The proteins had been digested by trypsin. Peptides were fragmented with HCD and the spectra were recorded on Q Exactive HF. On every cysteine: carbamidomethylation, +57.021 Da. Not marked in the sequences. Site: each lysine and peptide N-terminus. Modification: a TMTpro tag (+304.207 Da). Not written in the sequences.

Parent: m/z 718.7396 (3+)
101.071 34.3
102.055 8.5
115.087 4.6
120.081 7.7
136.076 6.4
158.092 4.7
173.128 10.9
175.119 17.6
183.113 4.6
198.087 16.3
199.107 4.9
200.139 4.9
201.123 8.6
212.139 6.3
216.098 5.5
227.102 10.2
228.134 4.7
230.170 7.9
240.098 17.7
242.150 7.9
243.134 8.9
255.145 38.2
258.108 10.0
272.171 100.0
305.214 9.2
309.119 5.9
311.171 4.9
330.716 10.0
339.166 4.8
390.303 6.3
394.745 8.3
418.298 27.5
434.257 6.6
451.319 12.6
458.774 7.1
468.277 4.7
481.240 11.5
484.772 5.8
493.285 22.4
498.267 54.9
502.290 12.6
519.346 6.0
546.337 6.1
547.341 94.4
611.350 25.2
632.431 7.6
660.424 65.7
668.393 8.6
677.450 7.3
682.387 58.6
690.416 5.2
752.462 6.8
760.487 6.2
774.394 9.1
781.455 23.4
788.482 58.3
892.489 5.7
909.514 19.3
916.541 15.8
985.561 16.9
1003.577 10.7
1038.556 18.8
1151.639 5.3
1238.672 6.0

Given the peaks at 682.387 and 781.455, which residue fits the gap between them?
For a gap of 99.068, the match is valine (V), with residue mass 99.068.

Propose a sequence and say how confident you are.
LELQQSLEQVALPEPR (99%)

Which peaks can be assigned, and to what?
* 101.071 = imm Q
* 102.055 = imm E
* 158.092 = y1-NH3+
* 173.128 = SL-CO internal
* 175.119 = y1+
* 183.113 = SL-H2O internal
* 198.087 = QS-H2O internal
* 199.107 = PE-CO internal
* 200.139 = QV-CO internal
* 201.123 = SL internal
* 216.098 = QS internal
* 227.102 = PE internal
* 228.134 = QV internal
* 240.098 = EQ-H2O internal
* 242.150 = LQ internal
* 243.134 = EL internal
* 255.145 = y2-NH3+
* 258.108 = EQ internal
* 272.171 = y2+
* 305.214 = tag ion
* 390.303 = a1+
* 418.298 = b1+
* 481.240 = y4-NH3+
* 498.267 = y4+
* 519.346 = a2+
* 547.341 = b2+
* 611.350 = y5+
* 632.431 = a3+
* 660.424 = b3+
* 682.387 = y6+
* 760.487 = a4+
* 781.455 = y7+
* 788.482 = b4+
* 892.489 = y8-NH3+
* 909.514 = y8+
* 916.541 = b5+
* 985.561 = b6-H2O+
* 1003.577 = b6+
* 1038.556 = y9+
* 1151.639 = y10+
* 1238.672 = y11+

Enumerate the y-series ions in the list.
y1, y2, y4, y5, y6, y7, y8, y9, y10 and y11.